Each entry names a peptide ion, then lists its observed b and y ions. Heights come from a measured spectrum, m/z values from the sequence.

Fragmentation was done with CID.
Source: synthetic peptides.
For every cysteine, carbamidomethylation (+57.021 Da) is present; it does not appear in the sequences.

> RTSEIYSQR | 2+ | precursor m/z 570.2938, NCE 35
175.119:13 y1; 258.156:2 b2; 277.140:2 y4++; 294.161:2 b5++; 303.178:5 y2; 345.188:6 b3; 375.693:3 b6++; 390.210:8 y3; 398.203:2 y6++; 419.209:2 b7++;
474.231:37 b4; 483.238:6 b8++; 492.243:3 y8++; 553.273:100 y4; 587.315:20 b5; 666.357:51 y5; 750.378:47 b6; 795.400:4 y6; 837.410:21 b7; 882.432:18 y7;
965.469:54 b8; 983.479:43 y8

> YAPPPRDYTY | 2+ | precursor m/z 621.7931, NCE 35
182.081:1 y1; 235.108:1 b2; 283.129:1 y2; 332.160:1 b3; 399.201:1 b7++; 407.690:1 y6++; 429.213:1 b4; 446.192:1 y3; 456.217:1 y7++; 480.732:1 b8++;
504.743:100 y8++; 526.266:1 b5; 531.256:1 b9++; 540.261:1 y9++; 561.219:1 y4; 682.367:1 b6; 717.320:1 y5; 797.394:1 b7; 814.373:1 y6; 911.426:2 y7;
960.457:1 b8; 1008.479:4 y8; 1061.505:1 b9; 1079.516:1 y9

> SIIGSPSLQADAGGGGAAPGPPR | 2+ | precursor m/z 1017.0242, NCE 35
314.207:1 b3; 369.224:4 y3; 371.229:1 b4; 426.246:4 y4; 447.233:1 y11++; 458.261:2 b5; 482.752:1 y12++; 523.299:100 y5; 540.265:1 y13++; 555.314:1 b6;
575.784:1 y14++; 594.336:24 y6; 639.813:1 y15++; 642.346:1 b7; 665.373:5 y7; 696.355:1 y16++; 722.394:7 y8; 739.871:1 y17++; 755.430:3 b8; 779.416:12 y9;
836.437:12 y10; 883.488:5 b9; 893.459:27 y11; 954.525:4 b10; 964.496:22 y12; 973.508:1 y22++; 1069.552:8 b11; 1079.523:22 y13; 1140.589:7 b12; 1150.560:31 y14;
1197.611:7 b13; 1254.632:3 b14; 1278.619:26 y15; 1311.654:4 b15; 1368.675:2 b16; 1391.703:6 y16; 1439.713:11 b17; 1478.735:3 y17; 1510.750:50 b18; 1575.787:29 y18;
1607.802:1 b19; 1662.819:2 y19; 1664.824:4 b20; 1719.841:4 y20; 1761.877:1 b21; 1832.925:1 y21; 1858.929:1 b22

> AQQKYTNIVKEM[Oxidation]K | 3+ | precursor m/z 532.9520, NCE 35
200.103:19 b2; 212.099:2 y3++; 228.632:1 b4++; 276.147:4 y4++; 294.148:24 y2; 310.164:1 b5++; 325.681:9 y5++; 328.162:5 b3; 360.687:1 b6++; 382.223:6 y6++;
417.709:9 b7++; 423.191:10 y3; 456.257:5 b4; 474.251:13 b8++; 489.768:5 y8++; 523.785:2 b9++; 551.286:29 y4; 587.833:4 b10++; 619.320:4 b5; 635.347:30 y10++;
650.354:55 y5; 652.354:37 b11++; 699.376:100 y11++; 720.367:6 b6; 725.872:9 b12++; 763.406:9 y12++; 763.438:9 y6; 834.410:24 b7; 877.481:4 y7; 947.495:10 b8;
978.529:2 y8; 1046.563:6 b9; 1141.592:3 y9; 1174.658:1 b10; 1269.687:1 y10; 1303.700:1 b11

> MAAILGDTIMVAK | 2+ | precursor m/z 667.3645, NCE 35
203.085:2 b2; 218.150:3 y2; 274.122:17 b3; 317.218:3 y3; 387.206:20 b4; 389.212:1 y7++; 448.259:8 y4; 474.265:1 y9++; 500.290:27 b5; 530.807:1 y10++;
557.312:5 b6; 561.343:3 y5; 566.326:3 y11++; 601.844:1 y12++; 662.391:1 y6; 672.339:1 b7; 773.386:2 b8; 777.417:11 y7; 834.439:100 y8; 886.470:4 b9;
947.523:64 y9; 1017.511:4 b10; 1060.607:9 y10; 1116.579:9 b11; 1131.644:7 y11; 1187.616:3 b12; 1202.681:1 y12

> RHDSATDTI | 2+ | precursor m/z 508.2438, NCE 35
233.150:13 y2; 248.617:1 b4++; 284.135:1 b5++; 294.167:5 b2; 334.659:2 b6++; 348.177:2 y3; 392.173:35 b7++; 409.194:6 b3; 430.193:2 y8++; 442.696:100 b8++;
449.224:2 y4; 496.226:3 b4; 520.261:1 y5; 567.263:11 b5; 607.293:2 y6; 668.311:11 b6; 722.320:2 y7; 783.338:25 b7; 859.379:1 y8; 884.386:8 b8

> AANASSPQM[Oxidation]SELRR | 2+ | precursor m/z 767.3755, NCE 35
257.124:9 b3; 328.162:15 b4; 331.220:2 y2; 415.194:6 b5; 444.304:61 y3; 468.240:2 y7++; 502.226:14 b6; 516.766:22 y8++; 560.282:22 y9++; 573.347:2 y4;
599.278:4 b7; 603.798:7 y10++; 639.317:25 y11++; 660.379:21 y5; 680.320:6 b13++; 696.338:32 y12++; 727.337:100 b8; 731.857:9 y13++; 807.414:3 y6; 874.372:7 b9;
935.473:2 y7; 961.404:1 b10; 1032.526:8 y8; 1090.447:11 b11; 1119.557:6 y9; 1203.531:3 b12; 1206.590:1 y10; 1277.627:1 y11; 1359.632:32 b13

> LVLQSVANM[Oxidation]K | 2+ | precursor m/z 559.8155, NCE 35
213.160:25 b2; 294.148:16 y2; 326.244:11 b3; 333.168:1 y6++; 397.197:9 y7++; 408.191:45 y3; 453.739:100 y8++; 479.228:47 y4; 503.273:6 y9++; 541.334:47 b5;
578.297:16 y5; 640.403:16 b6; 665.329:58 y6; 711.440:19 b7; 793.387:35 y7; 825.483:6 b8; 906.471:65 y8; 972.518:6 b9; 1005.540:2 y9